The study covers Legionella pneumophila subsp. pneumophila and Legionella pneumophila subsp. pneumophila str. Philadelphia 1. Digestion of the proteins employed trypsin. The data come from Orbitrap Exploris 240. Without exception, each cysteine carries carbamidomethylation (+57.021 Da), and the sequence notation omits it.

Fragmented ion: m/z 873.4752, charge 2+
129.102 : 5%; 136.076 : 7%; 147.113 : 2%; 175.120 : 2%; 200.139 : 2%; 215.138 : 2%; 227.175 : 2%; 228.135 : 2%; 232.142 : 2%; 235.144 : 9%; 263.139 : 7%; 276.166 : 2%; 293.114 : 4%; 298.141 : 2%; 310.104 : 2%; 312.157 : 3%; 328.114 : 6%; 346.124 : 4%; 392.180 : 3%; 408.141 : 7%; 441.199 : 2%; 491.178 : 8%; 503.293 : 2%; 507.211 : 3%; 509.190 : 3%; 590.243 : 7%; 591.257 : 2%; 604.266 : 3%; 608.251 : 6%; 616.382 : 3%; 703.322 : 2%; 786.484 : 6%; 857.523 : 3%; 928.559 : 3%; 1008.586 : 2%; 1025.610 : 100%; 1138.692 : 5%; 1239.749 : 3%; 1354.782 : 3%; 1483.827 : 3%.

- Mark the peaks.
  175.120 [y1 +R] | 232.142 [y2 +G] | 503.293 [y5 +TGI] | 616.382 [y6 +I] | 786.484 [y8 +GI] | 857.523 [y9 +A] | 928.559 [y10 +A] | 1025.610 [y11 +P] | 1138.692 [y12 +I] | 1239.749 [y13 +T] | 1354.782 [y14 +D] | 1483.827 [y15 +E] | 263.139 [b2 +VY] | 392.180 [b3 +E] | 507.211 [b4 +D] | 608.251 [b5 +T] | 1008.586 [y11-NH3] | 590.243 [b5-H2O] | 703.322 [b6-H2O] | 235.144 [a2] | 215.138 [int TI] | 227.175 [int II] | 228.135 [int GIG] | 293.114 [int YE] | 328.114 [int EDT-H2O] | 346.124 [int EDT] | 408.141 [int YED] | 509.190 [int YEDT] | 136.076 [imm(Y)]

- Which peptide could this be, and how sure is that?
  1. VYEDTIPAAGIITGIGR	99%